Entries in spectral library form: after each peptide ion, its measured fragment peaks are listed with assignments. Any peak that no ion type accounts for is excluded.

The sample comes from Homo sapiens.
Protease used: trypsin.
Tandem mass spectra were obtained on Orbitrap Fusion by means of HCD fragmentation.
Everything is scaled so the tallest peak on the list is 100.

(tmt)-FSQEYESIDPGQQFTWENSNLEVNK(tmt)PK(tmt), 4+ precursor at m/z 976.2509
120.081 9 F immonium
136.075 40 Y immonium
155.081 9 int(PG)
159.091 21 W immonium
173.128 10 int(SI-CO)
186.087 7 int(GQ)
201.123 7 int(SI)
230.170 58 cleaved tag
283.139 44 int(PGQ)
288.134 9 int(TW)
376.275 19 y1
377.238 11 b1
398.166 9 int(DPGQ)
411.198 28 int(PGQQ)
464.268 9 b2
472.817 8 y4++
473.327 73 y2
522.351 13 y5++
586.872 11 y6++
592.328 19 b3
643.415 8 y7++
700.433 10 y8++
721.370 66 b4
743.952 15 y9++
792.460 7 y10-NH3++
800.973 28 y10++
830.585 11 y3
856.985 12 y11-NH3++
865.497 26 y11++
884.434 30 b5
944.628 27 y4
958.540 31 y12++
985.476 9 a6
1009.058 24 y13++
1013.474 41 b6
1043.702 17 y5
1072.510 7 a7
1074.083 7 y14-NH3++
1100.506 40 b7
1172.738 17 y6
1185.601 7 a8
1195.580 10 b8-H2O
1213.593 16 b8
1285.825 8 y7
1310.610 7 b9-H2O
1311.607 7 b9-H2O iso1
1328.617 100 b9
Certainty: 99%